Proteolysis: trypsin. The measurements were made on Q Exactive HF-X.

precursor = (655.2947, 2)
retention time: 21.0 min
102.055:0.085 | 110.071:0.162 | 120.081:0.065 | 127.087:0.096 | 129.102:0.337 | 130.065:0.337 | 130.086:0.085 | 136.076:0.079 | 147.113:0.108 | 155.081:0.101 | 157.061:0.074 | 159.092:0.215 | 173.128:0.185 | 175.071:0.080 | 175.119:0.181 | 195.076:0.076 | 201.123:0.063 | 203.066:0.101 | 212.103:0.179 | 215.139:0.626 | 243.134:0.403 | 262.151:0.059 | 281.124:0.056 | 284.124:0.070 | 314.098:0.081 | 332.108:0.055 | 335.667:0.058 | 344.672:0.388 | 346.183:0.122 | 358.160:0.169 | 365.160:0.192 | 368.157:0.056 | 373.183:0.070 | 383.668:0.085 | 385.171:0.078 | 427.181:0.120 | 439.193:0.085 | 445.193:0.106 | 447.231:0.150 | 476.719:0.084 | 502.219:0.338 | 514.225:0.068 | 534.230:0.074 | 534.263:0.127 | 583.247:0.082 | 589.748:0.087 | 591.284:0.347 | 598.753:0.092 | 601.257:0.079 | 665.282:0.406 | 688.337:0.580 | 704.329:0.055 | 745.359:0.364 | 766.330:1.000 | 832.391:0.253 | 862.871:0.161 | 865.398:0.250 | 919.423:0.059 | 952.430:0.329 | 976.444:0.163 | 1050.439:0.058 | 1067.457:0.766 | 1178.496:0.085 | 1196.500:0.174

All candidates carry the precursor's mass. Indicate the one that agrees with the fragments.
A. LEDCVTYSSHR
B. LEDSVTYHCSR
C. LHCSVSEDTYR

B, that is, LEDSVTYHCSR.

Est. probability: 0.99
Peak assignments: 102.055 immonium E, 110.071 immonium H, 136.076 immonium Y, 173.128 int. VT-CO, 175.071 int. DS-CO, 175.119 y1, 201.123 int. VT, 203.066 int. DS, 215.139 a2, 243.134 b2, 262.151 y2, 314.098 int. EDS-H2O, 332.108 int. EDS, 358.160 b3, 365.160 y3, 383.668 y6^2, 427.181 b4-H2O, 445.193 b4, 476.719 y8^2, 502.219 y4, 534.230 y9^2, 589.748 y10-H2O^2, 598.753 y10^2, 665.282 y5, 766.330 y6, 865.398 y7, 952.430 y8, 1050.439 y9-NH3, 1067.457 y9, 1178.496 y10-H2O, 1196.500 y10